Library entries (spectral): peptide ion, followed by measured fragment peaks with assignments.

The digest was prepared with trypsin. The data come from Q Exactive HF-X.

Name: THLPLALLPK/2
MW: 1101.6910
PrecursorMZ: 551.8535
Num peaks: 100
101.071 125
102.055 96
104.053 54
110.071 441 imm(H)
113.071 82
115.087 45
120.081 575
129.066 39
129.102 999 y1-H2O
130.065 54
130.086 177 y1-NH3
136.076 344
141.065 97
141.102 71
143.118 50
147.113 320 y1
157.133 45
158.092 207
159.076 44
159.091 365
159.112 49
167.092 59
169.097 54
173.128 143
175.119 241
183.113 39
183.149 72
185.092 48
185.128 71
185.165 60
186.087 64
187.107 63
195.087 173
195.113 48
197.128 44
201.123 104
207.113 39
211.119 53 a2
211.144 68
213.087 53
213.159 47
215.139 45
221.103 123 b2-H2O
222.087 76
226.118 148
226.154 100 y2-H2O
227.102 79
233.164 45
235.107 51
239.114 710 b2
239.150 106
240.134 139
242.149 43
244.165 359 y2
251.150 56
256.165 41
258.145 49
282.181 113 internal-PLA
299.170 72
303.438 55
320.171 48
325.187 82
333.192 134
334.189 69 b3-H2O
338.182 125
352.197 344 b3
357.248 55 y3
367.269 58
395.264 277 internal-LPLA
421.219 343
439.230 155
480.353 125
490.263 49
491.262 90
508.349 182 internal-PLALL
517.346 45
523.286 45
524.320 48
532.782 44
534.302 70
546.780 45
588.383 156
589.329 63
606.287 42
617.287 50
617.376 51
621.432 55
645.830 49
659.325 74
659.828 115
681.352 47
688.863 40
719.422 78
746.455 63 b7
751.507 227 y7
762.900 43
769.358 52
832.502 50
864.590 88 y8
1058.604 41
Assignment confidence: near certain